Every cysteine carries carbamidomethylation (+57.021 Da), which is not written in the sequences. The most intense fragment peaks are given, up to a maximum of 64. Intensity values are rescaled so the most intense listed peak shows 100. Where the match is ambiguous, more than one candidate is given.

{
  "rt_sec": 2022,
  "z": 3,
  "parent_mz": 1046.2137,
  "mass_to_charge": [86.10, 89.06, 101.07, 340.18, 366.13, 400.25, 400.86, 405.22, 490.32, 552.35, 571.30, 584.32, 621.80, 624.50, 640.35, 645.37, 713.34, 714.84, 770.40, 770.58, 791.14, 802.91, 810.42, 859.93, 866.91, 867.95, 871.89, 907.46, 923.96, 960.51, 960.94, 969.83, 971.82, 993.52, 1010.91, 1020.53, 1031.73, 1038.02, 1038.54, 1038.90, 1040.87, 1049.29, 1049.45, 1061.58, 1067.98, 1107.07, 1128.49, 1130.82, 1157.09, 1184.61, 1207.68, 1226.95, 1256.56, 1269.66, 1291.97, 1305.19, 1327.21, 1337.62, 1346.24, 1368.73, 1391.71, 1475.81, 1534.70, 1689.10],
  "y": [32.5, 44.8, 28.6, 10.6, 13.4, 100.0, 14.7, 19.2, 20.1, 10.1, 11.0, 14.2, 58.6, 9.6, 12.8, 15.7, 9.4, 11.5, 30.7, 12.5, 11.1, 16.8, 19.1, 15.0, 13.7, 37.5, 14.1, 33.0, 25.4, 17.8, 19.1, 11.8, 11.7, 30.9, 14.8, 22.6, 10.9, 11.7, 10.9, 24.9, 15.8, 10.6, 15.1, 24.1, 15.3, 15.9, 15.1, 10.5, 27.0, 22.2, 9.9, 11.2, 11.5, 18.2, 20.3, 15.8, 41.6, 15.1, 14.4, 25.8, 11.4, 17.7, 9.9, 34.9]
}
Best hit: LLQDENLHVLNEDQALSALLHWVYFR (confidence 0.90)
Elemental formula: C144H218N38O41
Bonds covered: 9 of 25
Organism: Equus caballus
Neutral mass: 3135.619 Da
What each peak is:
- y(6), 907.46
- Imm-L/I, 86.10
- b(18)-H2O²⁺, 993.52
- y(5), 770.40
- y(7), 1020.53
- y(21)²⁺, 1269.66
- y(12), 1475.81
- b(20)-NH3²⁺, 1107.07
- y(4), 584.32
- y(17)²⁺, 1038.02
- y(23)²⁺, 1391.71
- b(6), 713.34

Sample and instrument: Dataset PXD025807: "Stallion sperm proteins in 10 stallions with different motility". Sample source (organism): Equus caballus. The sample: material: spermatozoa; method: reversed-phase UHPLC, positive ESI, Q-TOF, auto MS/MS, label-free. Protein digestion was performed with trypsin. Fragmentation = CID.